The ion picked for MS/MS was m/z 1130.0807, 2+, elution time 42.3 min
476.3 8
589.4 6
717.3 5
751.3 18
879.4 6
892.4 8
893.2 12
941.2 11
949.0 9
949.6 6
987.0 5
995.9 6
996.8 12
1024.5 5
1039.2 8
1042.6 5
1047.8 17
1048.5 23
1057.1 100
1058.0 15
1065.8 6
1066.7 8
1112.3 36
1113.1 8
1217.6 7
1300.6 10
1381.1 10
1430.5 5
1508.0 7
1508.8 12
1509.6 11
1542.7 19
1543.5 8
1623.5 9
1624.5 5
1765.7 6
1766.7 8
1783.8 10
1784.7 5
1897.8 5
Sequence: YSQKEDKYEEEIKILTDK
Confidence: 0.99
Not ruled out: -
Modifications: none
Formula: C100H159N23O36
Backbone bonds with an ion: 12 of 17
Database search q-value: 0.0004
Precursor neutral mass: 2258.147 Da
What each peak is:
y4 476.3
y5 +I 589.4
y6 +K 717.3
y10 1217.6
y12 +KY 1508.8
y13 +D 1623.5
y15(2+) +KE 941.2
y17(2+) +SQ 1048.5
b6 751.3
b7 +K 879.4
b8 +Y 1042.6
b10 +EE 1300.6
b12 +EI 1542.7
b14 +KI 1783.8
b14(2+) 892.4
b15(2+) +L 949.0
b17(2+) +TD 1057.1
b8-18 1024.5
b14-18 1765.7
b14-17 1766.7
b12 13C 1543.5
y13 13C 1624.5
b14 13C 1784.7

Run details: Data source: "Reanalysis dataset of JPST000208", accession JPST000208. Species sampled: Homo sapiens. The sample: material: cultured cells; health: colorectal cancer; mixed cell lines: SW480 (non-metastatic) and SW620 (metastatic). Cleaved with trypsin. Instrument = LTQ Orbitrap Velos. The fragment scans are low resolution (about ±0.5 m/z).